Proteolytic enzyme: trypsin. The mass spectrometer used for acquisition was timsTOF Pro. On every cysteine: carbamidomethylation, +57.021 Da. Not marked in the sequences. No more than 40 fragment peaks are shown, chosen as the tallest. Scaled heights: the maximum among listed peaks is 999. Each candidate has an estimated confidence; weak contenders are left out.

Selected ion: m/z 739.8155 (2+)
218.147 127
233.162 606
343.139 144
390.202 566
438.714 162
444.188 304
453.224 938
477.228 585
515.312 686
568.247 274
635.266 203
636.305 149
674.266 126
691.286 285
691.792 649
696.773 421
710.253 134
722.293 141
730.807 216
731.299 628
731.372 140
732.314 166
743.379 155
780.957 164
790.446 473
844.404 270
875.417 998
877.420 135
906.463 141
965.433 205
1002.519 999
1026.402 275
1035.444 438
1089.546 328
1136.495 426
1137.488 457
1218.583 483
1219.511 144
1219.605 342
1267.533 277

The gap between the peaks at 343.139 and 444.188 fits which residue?
The residue mass of threonine (T) is 101.048, which matches the gap of 101.049.

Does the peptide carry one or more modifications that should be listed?
No, there is none to report.

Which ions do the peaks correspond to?
453.224 = y3 +FMR, 568.247 = y4 +D, 875.417 = y7 +HGI, 1035.444 = y8 +C, 1136.495 = y9 +T, 1267.533 = y10 +M, 691.286 = y11(2+) +N, 343.139 = b3 +PNM, 444.188 = b4 +T, 1026.402 = b9, 730.807 = precursor-H2O(2+), 731.299 = precursor-NH3(2+)

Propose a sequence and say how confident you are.
1. PNMTCHGIDFMR [0.99]

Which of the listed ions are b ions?
b3, b4 and b9.

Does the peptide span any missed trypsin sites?
No.

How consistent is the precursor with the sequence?
The deviation from the calculated m/z of 739.8205 is -6.8 ppm.

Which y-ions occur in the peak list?
y3, y4, y7, y8, y9, y10 and y11.